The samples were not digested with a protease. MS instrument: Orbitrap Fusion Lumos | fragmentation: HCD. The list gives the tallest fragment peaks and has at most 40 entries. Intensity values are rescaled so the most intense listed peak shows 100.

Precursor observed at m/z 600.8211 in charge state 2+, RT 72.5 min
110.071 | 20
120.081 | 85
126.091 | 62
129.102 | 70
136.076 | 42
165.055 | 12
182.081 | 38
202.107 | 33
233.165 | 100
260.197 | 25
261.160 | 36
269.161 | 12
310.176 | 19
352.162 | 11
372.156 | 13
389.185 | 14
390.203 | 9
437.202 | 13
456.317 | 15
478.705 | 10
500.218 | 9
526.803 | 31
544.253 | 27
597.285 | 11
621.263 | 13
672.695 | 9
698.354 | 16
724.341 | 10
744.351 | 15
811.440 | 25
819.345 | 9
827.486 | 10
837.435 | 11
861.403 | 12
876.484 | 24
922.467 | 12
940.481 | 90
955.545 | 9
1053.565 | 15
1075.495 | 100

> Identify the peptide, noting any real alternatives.
FLELM[+15.9949]QLKY (prob. 99%)

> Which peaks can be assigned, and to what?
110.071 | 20 unassigned
120.081 | 85 F immonium
126.091 | 62 unassigned
129.102 | 70 unassigned
136.076 | 42 Y immonium
165.055 | 12 unassigned
182.081 | 38 y1
202.107 | 33 unassigned
233.165 | 100 a2
260.197 | 25 unassigned
261.160 | 36 b2
269.161 | 12 unassigned
310.176 | 19 y2
352.162 | 11 unassigned
372.156 | 13 unassigned
389.185 | 14 internal LM[+15.9949]Q
390.203 | 9 b3
437.202 | 13 unassigned
456.317 | 15 unassigned
478.705 | 10 unassigned
500.218 | 9 unassigned
526.803 | 31 unassigned
544.253 | 27 unassigned
597.285 | 11 unassigned
621.263 | 13 unassigned
672.695 | 9 unassigned
698.354 | 16 y5
724.341 | 10 unassigned
744.351 | 15 unassigned
811.440 | 25 y6
819.345 | 9 unassigned
827.486 | 10 unassigned
837.435 | 11 unassigned
861.403 | 12 unassigned
876.484 | 24 y7-CH4SO
922.467 | 12 y7-H2O
940.481 | 90 y7
955.545 | 9 unassigned
1053.565 | 15 y8
1075.495 | 100 unassigned